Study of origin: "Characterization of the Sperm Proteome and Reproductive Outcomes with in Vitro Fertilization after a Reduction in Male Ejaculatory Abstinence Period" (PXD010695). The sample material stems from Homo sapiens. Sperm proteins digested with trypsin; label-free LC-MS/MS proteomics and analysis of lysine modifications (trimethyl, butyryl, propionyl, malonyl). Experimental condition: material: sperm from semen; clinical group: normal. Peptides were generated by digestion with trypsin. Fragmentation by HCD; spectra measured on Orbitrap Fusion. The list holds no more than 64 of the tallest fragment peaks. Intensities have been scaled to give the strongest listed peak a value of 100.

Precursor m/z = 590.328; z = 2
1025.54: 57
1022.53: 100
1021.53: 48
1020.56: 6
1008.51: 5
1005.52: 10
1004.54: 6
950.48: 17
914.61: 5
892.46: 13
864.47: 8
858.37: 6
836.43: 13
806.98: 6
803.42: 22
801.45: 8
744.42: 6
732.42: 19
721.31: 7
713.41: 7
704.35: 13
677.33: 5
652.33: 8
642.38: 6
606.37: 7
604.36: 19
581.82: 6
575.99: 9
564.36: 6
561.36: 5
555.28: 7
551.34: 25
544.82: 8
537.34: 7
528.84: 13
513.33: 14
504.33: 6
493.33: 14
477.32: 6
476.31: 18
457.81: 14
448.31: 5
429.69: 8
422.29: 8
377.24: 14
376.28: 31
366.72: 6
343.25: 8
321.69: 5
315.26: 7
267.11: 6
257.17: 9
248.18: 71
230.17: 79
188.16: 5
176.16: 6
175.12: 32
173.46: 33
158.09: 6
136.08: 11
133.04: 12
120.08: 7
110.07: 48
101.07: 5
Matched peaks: {"175.12": "y1", "704.35": "y5", "803.42": "y6", "377.24": "b1", "476.31": "b2", "604.36": "b3", "732.42": "b4", "892.46": "b5", "158.09": "y1-NH3", "448.31": "a2", "581.82": "prec-NH3²⁺", "101.07": "Q immonium", "120.08": "F immonium", "133.04": "C(cam) immonium", "230.17": "cleaved tag"}
Best candidate: [TMT6plex]-FVQQC[Carbamidomethyl]IR
Reliability: 99%
Molecular formula: C49[13C]4H87N14[15N]O13S
Calculated mass: 1178.6433 Da
Matched intensity: 27%
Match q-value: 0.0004
Protein match: Rho GTPase-activating protein 27 (ARHGAP27, Q6ZUM4)
Position in protein: 713-719
Protein's organism: Homo sapiens